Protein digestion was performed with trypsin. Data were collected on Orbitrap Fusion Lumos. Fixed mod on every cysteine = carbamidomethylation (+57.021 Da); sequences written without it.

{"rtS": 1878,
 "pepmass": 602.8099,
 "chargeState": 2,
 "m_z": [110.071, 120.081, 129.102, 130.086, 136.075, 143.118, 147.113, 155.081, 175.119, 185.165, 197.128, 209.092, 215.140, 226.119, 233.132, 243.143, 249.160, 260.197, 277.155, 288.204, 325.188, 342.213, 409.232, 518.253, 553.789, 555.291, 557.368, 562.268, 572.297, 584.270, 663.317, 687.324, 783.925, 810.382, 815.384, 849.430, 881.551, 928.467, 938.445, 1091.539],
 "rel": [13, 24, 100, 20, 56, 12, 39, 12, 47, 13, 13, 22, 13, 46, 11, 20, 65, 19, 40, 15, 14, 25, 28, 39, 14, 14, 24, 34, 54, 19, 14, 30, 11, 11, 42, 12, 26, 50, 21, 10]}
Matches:
1) LYLQDYPHR	0.99
PTMs: none; Molecular formula: C56H81N15O15; Calculated mass: 1203.6037 Da; Precursor error: +1.3 ppm; Share of listed intensity explained: 40%; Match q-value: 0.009; Residues whose order the peaks leave open: P7-H8
Matched peaks:
- 110.07: imm(H)
- 136.08: imm(Y)
- 175.12: y1
- 249.16: a2
- 277.16: b2
- 409.23: y3
- 572.30: y4
- 687.32: y5
- 815.38: y6
- 928.47: y7
- 1091.54: y8